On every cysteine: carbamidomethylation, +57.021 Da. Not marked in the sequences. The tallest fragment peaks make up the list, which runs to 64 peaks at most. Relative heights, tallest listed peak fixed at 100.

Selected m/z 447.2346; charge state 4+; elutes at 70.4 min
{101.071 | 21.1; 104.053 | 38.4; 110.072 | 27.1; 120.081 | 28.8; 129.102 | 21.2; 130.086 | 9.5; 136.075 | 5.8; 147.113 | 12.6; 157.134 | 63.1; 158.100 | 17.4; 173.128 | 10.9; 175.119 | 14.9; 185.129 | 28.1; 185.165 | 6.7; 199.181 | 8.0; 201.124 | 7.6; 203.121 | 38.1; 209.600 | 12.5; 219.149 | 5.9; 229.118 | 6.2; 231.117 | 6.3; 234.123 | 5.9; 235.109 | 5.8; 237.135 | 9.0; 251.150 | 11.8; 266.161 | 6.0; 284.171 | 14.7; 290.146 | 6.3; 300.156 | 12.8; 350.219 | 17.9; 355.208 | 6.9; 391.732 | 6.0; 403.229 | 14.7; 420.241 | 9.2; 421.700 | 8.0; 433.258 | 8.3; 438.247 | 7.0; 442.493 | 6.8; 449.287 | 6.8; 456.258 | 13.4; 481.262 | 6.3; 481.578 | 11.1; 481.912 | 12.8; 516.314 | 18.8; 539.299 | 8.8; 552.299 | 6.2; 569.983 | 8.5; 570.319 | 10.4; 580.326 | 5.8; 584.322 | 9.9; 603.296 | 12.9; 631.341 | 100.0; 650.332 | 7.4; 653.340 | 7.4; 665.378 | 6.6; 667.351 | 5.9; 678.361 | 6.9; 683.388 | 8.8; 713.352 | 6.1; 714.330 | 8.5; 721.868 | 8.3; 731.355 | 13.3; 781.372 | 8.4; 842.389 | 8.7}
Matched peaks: 147.113 y(1)+ +K, 284.171 y(2)+ +H, 355.208 y(3)+ +A, 456.258 y(4)+ +T, 603.296 y(5)+ +M[Oxidation], 731.355 y(6)+ +Q, 653.340 y(11)++, 721.868 y(12)++ +H, 481.578 y(12)+++, 552.299 y(14)+++ +VI, 231.117 b(2)+ +MV, 481.262 b(4)+ +IH, 580.326 b(5)+ +V, 129.102 y(1)-H2O+, 130.086 y(1)-NH3+, 266.161 y(2)-H2O+, 438.247 y(4)-H2O+, 539.299 y(5)-CH4SO+, 667.351 y(6)-CH4SO+, 713.352 y(6)-H2O+, 714.330 y(6)-NH3+, 842.389 y(7)-NH3+, 421.700 y(7)-NH3++, 203.121 a(2)+, 350.219 int(VIH), 449.287 int(VIHV), 101.071 imm Q, 104.053 imm M, 110.072 imm H, 120.081 imm F, 481.912 y(12)+++ M+1
What it could be:
1. MVIHVFSLQQM[Oxidation]TAHK (very strong)
Modifications: oxidation on M11 | Share of listed intensity explained: 46% | From protein: Serine/threonine-protein kinase TBK1 (TBK1, Q9UHD2) | Residues: 309-323 | Taxon: Homo sapiens | Order not fixed by the main ion series: F6-Q9

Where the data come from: Sample: Homo sapiens. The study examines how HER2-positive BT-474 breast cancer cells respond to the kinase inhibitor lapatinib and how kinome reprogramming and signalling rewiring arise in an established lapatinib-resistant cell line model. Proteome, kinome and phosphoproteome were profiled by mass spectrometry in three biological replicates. Sample conditions: material: cultured breast cancer cells; fraction: 01. The proteins were cleaved with trypsin. Precursors were fragmented using HCD.